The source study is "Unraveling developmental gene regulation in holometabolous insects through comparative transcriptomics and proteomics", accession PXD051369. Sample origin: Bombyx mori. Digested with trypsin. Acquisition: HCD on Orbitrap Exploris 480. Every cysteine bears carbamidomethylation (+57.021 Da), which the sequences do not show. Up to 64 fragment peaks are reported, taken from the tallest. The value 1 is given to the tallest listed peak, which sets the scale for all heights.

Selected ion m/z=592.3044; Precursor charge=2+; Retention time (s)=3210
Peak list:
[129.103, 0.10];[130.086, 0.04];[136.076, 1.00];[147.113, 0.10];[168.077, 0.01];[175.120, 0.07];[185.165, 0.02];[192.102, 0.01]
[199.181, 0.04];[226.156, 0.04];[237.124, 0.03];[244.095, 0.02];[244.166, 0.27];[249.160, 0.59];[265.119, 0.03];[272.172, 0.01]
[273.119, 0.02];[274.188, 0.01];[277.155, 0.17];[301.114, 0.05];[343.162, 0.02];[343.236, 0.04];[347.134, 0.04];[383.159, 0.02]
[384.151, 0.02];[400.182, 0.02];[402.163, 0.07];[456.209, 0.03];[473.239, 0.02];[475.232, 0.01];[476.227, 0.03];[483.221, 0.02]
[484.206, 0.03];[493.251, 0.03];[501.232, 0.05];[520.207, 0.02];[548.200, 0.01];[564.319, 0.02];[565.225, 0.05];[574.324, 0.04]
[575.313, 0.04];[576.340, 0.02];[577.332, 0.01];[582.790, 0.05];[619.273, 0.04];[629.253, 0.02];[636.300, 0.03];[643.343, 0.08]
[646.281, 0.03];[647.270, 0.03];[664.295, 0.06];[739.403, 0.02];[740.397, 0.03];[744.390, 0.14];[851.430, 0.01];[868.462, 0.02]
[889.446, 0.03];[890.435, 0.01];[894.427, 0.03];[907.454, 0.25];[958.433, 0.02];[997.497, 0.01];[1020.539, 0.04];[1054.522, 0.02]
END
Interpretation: YLYTGNEVPK
Assignment confidence: secure
Alternatives: none in contention
Elemental formula: C55H82N12O17
Error: +1.8 ppm
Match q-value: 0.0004
Protein's organism: Bombyx mori
Order taken from the database: G5-E7
Explained peaks:
136.076  imm. Y
249.160  a2+
244.166  y2+
907.454  y8+
277.155  b2+
744.390  y7+
129.103  y1-H2O+
147.113  y1+
643.343  y6+
402.163  internal TGNE
301.114  internal GNE
1020.539  y9+
226.156  y2-H2O+
343.236  y3+
130.086  y1-NH3+
265.119  internal YT
237.124  internal YT-CO
889.446  y8-H2O+
400.182  internal GNEV
273.119  internal TGN
343.162  internal NEV
244.095  internal NE
890.435  y8-NH3+